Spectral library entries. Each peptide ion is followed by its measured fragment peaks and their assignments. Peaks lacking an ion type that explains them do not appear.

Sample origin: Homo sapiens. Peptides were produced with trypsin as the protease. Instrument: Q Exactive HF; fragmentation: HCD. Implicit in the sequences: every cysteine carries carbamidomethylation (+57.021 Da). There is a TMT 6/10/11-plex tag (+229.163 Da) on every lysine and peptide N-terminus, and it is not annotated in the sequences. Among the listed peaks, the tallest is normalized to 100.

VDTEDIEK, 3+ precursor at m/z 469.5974
{227.066, 3%} [internal ED-H2O]
{230.170, 67%} [intact tag]
{244.157, 4%} [y2-H2O²⁺]
{245.077, 2%} [internal ED]
{301.243, 17%} [a1]
{329.238, 23%} [b1]
{359.249, 3%} [y1-NH3]
{376.275, 87%} [y1]
{444.265, 72%} [b2]
{487.307, 25%} [y2-H2O]
{505.318, 100%} [y2]
{517.318, 11%} [a3]
{527.302, 20%} [b3-H2O]
{545.313, 30%} [b3]
{618.402, 10%} [y3]
{646.360, 14%} [a4]
{656.345, 3%} [b4-H2O]
{674.355, 27%} [b4]
{733.429, 6%} [y4]
{771.371, 6%} [b5-H2O]
{789.382, 84%} [b5]
Posterior probability: 99%